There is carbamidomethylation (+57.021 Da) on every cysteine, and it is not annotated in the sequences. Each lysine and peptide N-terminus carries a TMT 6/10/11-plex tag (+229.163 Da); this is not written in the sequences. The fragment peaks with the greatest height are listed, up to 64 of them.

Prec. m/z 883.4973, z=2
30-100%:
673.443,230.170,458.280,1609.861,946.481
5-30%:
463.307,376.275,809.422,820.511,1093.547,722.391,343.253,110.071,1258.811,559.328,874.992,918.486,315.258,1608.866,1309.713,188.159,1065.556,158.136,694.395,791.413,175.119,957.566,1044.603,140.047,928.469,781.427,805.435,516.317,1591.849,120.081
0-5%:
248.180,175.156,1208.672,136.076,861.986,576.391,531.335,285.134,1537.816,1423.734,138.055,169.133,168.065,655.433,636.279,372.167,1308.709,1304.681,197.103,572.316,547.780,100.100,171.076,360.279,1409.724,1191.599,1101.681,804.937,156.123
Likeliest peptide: LDTYSHFPLSK
Confidence in the match: very high
Not ruled out: none found
Modified residues: only the fixed ones; Elemental formula: C77[13C]8H130N16[15N]2O22; Calculated monoisotopic mass: 1764.9816 Da; Share of listed intensity explained: 73%; Precursor neutral mass: 1764.980 Da; Order not shown by the fragments: none
Peak identities: 110.071: Imm-H; 120.081: Imm-F; 136.076: Imm-Y; 230.170: intact tag; 285.134: int. HF; 315.258: a1; 343.253: b1; 372.167: int. SHF; 376.275: y1; 458.280: b2; 463.307: y2; 531.335: a3; 559.328: b3; 576.391: y3; 655.433: y4-H2O; 673.443: y4; 694.395: a4; 722.391: b4; 781.427: a5; 791.413: b5-H2O; 809.422: b5; 820.511: y5; 918.486: a6; 928.469: b6-H2O; 946.481: b6; 957.566: y6; 1044.603: y7; 1065.556: a7; 1093.547: b7; 1308.709: y9; 1423.734: y10

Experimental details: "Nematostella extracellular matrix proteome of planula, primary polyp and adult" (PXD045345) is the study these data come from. Sample organism: Nematostella vectensis. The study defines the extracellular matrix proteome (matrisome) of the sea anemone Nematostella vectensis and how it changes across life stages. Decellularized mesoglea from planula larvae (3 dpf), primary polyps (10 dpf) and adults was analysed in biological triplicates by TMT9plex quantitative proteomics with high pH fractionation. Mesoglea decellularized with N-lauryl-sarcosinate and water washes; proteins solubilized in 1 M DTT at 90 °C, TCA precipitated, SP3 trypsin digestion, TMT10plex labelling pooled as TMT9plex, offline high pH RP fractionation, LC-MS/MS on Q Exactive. Proteins were digested with trypsin. The peptides were measured on Q Exactive.